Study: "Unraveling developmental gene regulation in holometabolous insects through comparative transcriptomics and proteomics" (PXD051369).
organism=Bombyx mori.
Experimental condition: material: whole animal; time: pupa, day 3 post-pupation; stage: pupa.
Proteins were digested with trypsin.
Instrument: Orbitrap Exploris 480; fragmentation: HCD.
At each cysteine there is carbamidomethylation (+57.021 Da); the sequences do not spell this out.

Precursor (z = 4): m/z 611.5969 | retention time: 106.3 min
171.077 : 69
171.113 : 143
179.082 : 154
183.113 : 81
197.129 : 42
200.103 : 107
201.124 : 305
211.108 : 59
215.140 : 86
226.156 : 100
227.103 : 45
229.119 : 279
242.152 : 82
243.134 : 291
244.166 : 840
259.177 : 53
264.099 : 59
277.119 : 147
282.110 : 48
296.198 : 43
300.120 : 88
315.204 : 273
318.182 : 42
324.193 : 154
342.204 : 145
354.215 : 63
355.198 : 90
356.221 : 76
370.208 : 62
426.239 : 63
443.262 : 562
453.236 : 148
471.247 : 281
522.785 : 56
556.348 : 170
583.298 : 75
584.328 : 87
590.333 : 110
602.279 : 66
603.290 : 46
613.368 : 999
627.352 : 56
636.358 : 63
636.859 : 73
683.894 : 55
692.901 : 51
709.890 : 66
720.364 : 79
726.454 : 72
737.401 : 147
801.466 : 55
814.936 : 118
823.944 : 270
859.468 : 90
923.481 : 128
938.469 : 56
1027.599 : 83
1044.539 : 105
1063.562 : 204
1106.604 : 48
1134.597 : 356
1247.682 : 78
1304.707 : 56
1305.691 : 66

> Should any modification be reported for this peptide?
No modification to report.

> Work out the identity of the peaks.
244.166 [y2 +PK], 443.262 [y4 +AQ], 556.348 [y5 +I], 613.368 [y6 +G], 726.454 [y7 +L], 229.119 [b2 +EV], 342.204 [b3 +I], 471.247 [b4 +E], 584.328 [b5 +L], 636.358 [b11^2], 692.901 [b12^2 +L], 823.944 [b14^2 +FD], 859.468 [b15^2 +A], 226.156 [y2-18], 354.215 [y3-18], 355.198 [y3-17], 426.239 [y4-17], 211.108 [b2-18], 324.193 [b3-18], 453.236 [b4-18], 1027.599 [b9-18], 627.352 [b11-18^2], 683.894 [b12-18^2], 814.936 [b14-18^2], 201.124 [a2], 171.113 [internal-LG], 197.129 [internal-PV], 200.103 [internal-AQ], 215.140 [internal-IE-28], 227.103 [internal-PE], 242.152 [internal-ALG], 243.134 [internal-IE], 356.221 [internal-IEL], 370.208 [internal-GIAQ], 636.859 [b11^2 13C]

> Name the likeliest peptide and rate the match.
  EVIELPVKHPELFDALGIAQPK - 99%

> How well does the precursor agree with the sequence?
The error is +2.6 ppm, given a calculated m/z of 611.5953.

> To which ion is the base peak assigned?
The peak at m/z 613.368 is y6: the last 6 residues (GIAQPK), charge 1+.